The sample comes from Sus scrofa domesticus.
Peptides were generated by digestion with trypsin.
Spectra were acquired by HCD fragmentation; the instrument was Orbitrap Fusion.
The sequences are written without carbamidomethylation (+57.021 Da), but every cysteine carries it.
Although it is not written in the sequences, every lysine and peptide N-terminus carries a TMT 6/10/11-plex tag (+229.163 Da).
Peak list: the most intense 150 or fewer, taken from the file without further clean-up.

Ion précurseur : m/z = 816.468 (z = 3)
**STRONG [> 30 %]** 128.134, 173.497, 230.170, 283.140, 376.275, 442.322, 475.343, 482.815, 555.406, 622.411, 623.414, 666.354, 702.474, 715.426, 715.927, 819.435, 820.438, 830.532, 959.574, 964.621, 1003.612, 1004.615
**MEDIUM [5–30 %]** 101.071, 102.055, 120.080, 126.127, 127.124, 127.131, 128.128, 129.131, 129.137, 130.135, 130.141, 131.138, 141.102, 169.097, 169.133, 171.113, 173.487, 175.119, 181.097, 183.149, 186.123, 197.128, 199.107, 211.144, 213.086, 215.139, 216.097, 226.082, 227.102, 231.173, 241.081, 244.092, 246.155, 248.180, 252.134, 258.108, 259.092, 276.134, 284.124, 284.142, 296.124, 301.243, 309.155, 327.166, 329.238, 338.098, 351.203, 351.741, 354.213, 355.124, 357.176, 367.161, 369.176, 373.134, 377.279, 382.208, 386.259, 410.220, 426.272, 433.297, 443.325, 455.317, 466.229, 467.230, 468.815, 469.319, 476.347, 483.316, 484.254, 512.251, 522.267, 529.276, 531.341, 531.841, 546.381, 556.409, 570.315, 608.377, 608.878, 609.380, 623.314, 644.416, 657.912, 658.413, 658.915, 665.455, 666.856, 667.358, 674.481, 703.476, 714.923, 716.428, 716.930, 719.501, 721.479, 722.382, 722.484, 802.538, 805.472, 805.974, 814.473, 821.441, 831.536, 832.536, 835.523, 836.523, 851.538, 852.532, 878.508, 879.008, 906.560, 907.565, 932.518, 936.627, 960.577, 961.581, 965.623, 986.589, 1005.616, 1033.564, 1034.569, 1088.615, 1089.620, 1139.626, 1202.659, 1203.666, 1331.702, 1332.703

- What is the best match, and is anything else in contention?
    VLIFQEENEIPANVFVK | 0.99

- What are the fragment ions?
  y7+ = 1003.61 | b3+ = 555.41 | y3+ = 622.41 | y1+ = 376.28 | b4+ = 702.47 | y7+ isotope = 1004.62 | whole tag = 230.17 | internal PAN = 283.14 | b5+ = 830.53 | b2+ = 442.32 | y2+ = 475.34 | reporter = 128.13 | b6+ = 959.57 | y3+ isotope = 623.41 | reporter = 130.14 | reporter = 128.13 | imm. F = 120.08 | b7+ = 1088.62 | b3+ isotope = 556.41 | b1+ = 329.24 | b6+ isotope = 960.58 | b4+ isotope = 703.48 | internal PANV = 382.21 | reporter = 129.13 | reporter = 130.14 | b5+ isotope = 831.54 | y5+ = 835.52 | b9+ = 1331.70 | reporter = 129.14 | reporter = 131.14 | reporter = 127.12 | reporter = 126.13 | b7+ isotope = 1089.62 | y7+ 2nd isotope = 1005.62 | reporter = 127.13 | y4+ = 721.48 | b9+ isotope = 1332.70 | imm. E = 102.06 | b8+ = 1202.66 | y6+ = 906.56 | y1+ isotope = 377.28 | y2+ isotope = 476.35 | internal EEN = 373.13 | internal EEN-H2O = 355.12 | b8+ isotope = 1203.67 | a5+ = 802.54 | b2+ isotope = 443.33 | a1+ = 301.24 | y4+ isotope = 722.48 | imm. Q = 101.07 | y7-NH3+ = 986.59 | internal PANVF = 529.28 | internal PAN isotope = 284.14 | b5+ 2nd isotope = 832.54 | a4+ = 674.48 | b6+ 2nd isotope = 961.58 | internal NEI = 357.18 | whole tag isotope = 231.17 | y6+ isotope = 907.57 | y5+ isotope = 836.52

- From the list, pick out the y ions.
  y1, y2, y3, y4, y5, y6 and y7.